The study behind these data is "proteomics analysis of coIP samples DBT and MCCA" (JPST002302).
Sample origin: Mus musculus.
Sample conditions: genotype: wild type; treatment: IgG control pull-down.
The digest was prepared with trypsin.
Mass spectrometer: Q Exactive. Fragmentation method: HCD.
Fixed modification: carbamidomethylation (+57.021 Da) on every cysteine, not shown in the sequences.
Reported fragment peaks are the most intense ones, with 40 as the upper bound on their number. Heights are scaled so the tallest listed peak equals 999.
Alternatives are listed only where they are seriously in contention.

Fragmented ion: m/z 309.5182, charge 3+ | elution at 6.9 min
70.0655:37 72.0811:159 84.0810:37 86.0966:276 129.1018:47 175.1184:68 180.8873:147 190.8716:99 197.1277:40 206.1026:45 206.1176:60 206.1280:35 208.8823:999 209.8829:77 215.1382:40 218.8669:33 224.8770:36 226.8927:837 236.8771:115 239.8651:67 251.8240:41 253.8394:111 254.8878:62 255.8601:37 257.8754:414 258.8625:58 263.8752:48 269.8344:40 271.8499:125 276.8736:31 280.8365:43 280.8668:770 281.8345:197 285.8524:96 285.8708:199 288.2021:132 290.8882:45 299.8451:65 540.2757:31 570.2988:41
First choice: KPEAGGVIR
Assignment confidence: 90%
Elemental formula: C40H71N13O12
Monoisotopic mass: 925.5345 Da
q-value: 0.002
Protein's organism: Mus musculus
Neutral mass: 925.533 Da
Residues whose order the peaks leave open: K1-G6
Ions assigned:
imm. P 70.0655
imm. V 72.0811
imm. K-NH3 84.0810
imm. L/I 86.0966
y1 175.1184
y2 288.2021
b6 540.2757